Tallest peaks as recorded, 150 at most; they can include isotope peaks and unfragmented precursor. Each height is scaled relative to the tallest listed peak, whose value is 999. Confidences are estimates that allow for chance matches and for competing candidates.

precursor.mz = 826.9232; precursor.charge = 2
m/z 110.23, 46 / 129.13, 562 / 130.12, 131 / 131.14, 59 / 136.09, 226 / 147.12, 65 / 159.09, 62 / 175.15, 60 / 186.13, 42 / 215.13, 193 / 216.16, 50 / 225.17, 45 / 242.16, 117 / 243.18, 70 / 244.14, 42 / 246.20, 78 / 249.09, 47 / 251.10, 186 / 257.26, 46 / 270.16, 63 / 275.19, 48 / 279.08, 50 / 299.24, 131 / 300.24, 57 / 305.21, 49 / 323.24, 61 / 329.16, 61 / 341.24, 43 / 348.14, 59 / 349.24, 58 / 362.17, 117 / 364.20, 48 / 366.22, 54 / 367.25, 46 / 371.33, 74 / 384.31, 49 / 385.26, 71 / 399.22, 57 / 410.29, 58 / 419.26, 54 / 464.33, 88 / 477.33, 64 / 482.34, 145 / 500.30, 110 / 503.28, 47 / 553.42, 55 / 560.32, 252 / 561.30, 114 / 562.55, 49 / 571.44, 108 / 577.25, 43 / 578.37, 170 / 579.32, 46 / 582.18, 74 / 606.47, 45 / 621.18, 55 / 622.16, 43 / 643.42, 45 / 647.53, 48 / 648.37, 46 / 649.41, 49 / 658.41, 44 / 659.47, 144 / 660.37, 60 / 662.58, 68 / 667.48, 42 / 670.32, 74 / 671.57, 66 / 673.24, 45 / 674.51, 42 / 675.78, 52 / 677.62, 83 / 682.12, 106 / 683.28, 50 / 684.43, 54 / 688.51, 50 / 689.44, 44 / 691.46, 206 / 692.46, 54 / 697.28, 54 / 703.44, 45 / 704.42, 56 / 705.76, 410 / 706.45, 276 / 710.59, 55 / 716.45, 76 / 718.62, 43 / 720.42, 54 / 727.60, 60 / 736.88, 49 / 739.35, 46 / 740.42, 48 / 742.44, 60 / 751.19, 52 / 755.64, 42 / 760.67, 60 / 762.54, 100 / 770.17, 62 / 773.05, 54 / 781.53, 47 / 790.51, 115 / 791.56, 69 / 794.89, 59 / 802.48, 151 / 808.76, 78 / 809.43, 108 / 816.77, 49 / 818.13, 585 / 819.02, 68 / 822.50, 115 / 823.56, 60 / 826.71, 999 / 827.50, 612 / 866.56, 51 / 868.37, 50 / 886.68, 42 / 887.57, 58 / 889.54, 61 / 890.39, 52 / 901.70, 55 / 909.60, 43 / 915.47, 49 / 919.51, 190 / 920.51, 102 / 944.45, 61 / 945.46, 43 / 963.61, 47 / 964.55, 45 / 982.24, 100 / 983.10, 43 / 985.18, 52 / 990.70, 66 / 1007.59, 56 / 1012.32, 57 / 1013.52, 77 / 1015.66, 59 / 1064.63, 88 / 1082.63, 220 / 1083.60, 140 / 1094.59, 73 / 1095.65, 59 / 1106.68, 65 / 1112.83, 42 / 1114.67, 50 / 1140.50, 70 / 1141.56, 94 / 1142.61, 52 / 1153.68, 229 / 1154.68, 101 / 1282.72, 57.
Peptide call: EIKEAYEVLTDSQK (99%)
Elemental formula: C72H117N17O27
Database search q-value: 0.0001
Residues whose order the peaks leave open: E1-I2
Interpreted peaks: 818.13 -> p-H2O++, 129.13 -> y1-H2O, 705.76 -> y12++, 560.32 -> y5-H2O, 1153.68 -> y10, 136.09 -> imm. Y, 1082.63 -> y9, 691.46 -> y6, 215.13 -> a2, 919.51 -> y8, 578.37 -> y5, 482.34 -> b4-H2O, 1083.60 -> y9 M+1, 362.17 -> y3, 790.51 -> y7, 500.30 -> b4, 571.44 -> b5, 920.51 -> y8 M+1, 1154.68 -> y10 M+1, 1064.63 -> y9-H2O, 716.45 -> b6-H2O, 371.33 -> b3, 243.18 -> b2, 791.56 -> y7 M+1, 147.12 -> y1, 477.33 -> y4, 1282.72 -> y11, 553.42 -> b5-H2O, 692.46 -> y6 M+1, 275.19 -> y2, 257.26 -> y2-H2O, 579.32 -> y5 M+1, 225.17 -> b2-H2O, 674.51 -> y6-NH3

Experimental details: Digestion protease: trypsin. Recorded with HCD fragmentation (instrument: Orbitrap Fusion). The fragment scans are low resolution (about ±0.5 m/z).